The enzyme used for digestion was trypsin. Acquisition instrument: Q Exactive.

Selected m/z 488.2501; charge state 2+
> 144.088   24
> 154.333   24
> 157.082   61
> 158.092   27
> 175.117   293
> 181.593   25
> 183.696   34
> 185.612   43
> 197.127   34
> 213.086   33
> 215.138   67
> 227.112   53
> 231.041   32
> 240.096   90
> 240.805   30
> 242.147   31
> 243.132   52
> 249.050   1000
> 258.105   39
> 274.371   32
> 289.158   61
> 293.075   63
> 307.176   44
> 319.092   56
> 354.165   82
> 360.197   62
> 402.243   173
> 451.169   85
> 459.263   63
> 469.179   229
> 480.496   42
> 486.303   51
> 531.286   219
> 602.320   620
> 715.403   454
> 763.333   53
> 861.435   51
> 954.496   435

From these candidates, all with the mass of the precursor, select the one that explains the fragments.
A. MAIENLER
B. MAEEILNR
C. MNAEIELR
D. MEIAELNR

D. Tally of matched b and y ions: 2 for A, 3 for B, 1 for C and 6 for D.

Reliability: 99%
Assigned peaks:
* 158.092 = y1-NH3
* 175.117 = y1
* 289.158 = y2
* 402.243 = y3
* 531.286 = y4
* 602.320 = y5
* 715.403 = y6